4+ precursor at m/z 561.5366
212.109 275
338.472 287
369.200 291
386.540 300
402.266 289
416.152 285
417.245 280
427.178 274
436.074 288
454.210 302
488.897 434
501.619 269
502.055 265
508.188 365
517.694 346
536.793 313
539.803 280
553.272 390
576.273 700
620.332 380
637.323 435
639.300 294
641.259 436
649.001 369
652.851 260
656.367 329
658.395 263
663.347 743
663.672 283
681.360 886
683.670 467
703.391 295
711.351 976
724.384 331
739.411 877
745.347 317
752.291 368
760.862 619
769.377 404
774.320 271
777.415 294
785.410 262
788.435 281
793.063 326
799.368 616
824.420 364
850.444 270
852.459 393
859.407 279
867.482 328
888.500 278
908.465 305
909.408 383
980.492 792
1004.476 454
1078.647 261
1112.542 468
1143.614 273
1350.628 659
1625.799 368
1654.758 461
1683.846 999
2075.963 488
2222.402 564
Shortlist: {"ISGGNDKQGFPM(ox)KQGVLTHGR": 0.90}
Modifications: oxidation on M12 | Formula: C95H155N31O30S | Monoisotopic mass: 2242.1277 Da | Precursor error: -4.6 ppm | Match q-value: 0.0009 | From protein: Small ribosomal subunit protein eS6 (RPS6, P62753) | Residues: 52-72 | Measured neutral mass: 2242.117 Da | Order not shown by the fragments: I1-D6, K7-F10, P11-K13, G15-T18, H19-R21
Fragment ions: 369.200 = y(3), 620.332 = y(11)^2, 739.411 = y(7), 777.415 = y(14)-H2O^2, 850.444 = y(15)^2, 867.482 = y(8), 1004.476 = b(10)

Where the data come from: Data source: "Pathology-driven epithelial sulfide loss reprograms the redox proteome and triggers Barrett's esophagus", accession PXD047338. The sample analysed here came from Homo sapiens. The proteins were cleaved with trypsin. Instrument = timsTOF Pro 2.